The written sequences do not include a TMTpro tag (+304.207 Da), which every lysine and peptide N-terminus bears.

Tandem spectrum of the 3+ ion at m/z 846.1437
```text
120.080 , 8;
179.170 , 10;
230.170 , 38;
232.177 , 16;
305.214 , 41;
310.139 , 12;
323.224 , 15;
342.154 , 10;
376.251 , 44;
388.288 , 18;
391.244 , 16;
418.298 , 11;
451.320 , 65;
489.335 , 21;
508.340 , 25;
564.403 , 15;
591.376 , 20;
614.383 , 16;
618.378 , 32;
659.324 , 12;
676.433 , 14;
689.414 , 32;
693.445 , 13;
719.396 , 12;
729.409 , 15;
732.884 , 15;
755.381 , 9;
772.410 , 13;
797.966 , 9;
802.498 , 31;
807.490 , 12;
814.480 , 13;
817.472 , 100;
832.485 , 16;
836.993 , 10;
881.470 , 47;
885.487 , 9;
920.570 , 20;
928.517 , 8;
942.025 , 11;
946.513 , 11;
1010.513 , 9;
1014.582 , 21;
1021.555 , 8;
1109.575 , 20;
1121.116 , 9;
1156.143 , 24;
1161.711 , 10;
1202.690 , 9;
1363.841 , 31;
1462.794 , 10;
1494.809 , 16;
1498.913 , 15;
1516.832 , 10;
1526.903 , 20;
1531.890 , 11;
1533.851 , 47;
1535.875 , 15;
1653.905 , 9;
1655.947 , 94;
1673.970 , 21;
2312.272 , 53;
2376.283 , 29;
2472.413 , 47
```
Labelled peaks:
- y1, 451.320
- y2, 508.340
- y5, 881.470
- y6, 1010.513
- b1, 376.251
- b2, 489.335
- b3, 618.378
- b4, 689.414
- b5, 802.498
- b7, 1363.841
- b8, 1526.903
- b9, 1655.947
- y3-CH4SO, 591.376
- y5-CH4SO, 817.472
- y6-CH4SO, 946.513
- y7-CH4SO, 1109.575
- a8, 1498.913
- tag ion, 305.214
Rank 1: AIEALKEYEPEM(ox)GK (prob. 85%); or AIEALKEYEP(ox)EMGK (prob. 15%)
Formula: C95[13C]21H189N19[15N]6O34S
Bonds covered: 10 of 13
Peptide ends: one end was not made by the enzyme

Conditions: The sample comes from Mus musculus. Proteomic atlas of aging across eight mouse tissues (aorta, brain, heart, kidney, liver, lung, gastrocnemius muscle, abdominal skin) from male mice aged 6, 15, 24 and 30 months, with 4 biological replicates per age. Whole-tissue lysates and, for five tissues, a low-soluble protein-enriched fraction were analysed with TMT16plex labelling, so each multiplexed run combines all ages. The sample: strain: C57BL/6J; genotype: wild type; mixed in run: ages 6, 15, 24 and 30 months. Peptides were produced with trypsin as the protease. Acquisition was done on Orbitrap Fusion Lumos.